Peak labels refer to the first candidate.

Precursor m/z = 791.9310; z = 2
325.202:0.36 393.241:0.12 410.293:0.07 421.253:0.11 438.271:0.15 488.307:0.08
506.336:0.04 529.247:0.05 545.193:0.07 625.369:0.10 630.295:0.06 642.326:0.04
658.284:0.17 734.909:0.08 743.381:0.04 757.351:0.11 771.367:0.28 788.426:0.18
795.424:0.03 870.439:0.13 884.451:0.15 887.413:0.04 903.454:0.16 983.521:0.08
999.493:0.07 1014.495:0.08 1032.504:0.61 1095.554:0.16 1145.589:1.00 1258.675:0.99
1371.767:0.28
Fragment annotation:
y4 488.31
y5 625.37
y6 788.43
y7 903.45
y8 1032.50
y9 1145.59
y10 1258.68
y11 1371.77
y12++ 734.91
b4 438.27
b7 795.42
b9 1095.55
y8-H2O 1014.50
Match: [+57.0215]-GPILLEDYHLVEK, medium
Neutral mass: 1581.847 Da

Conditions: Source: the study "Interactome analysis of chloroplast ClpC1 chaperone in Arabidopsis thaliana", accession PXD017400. organism=Arabidopsis thaliana. Sample conditions: material: rosette leaf, StrepTactin affinity eluate. Digestion of the proteins employed trypsin. MS instrument: Q Exactive.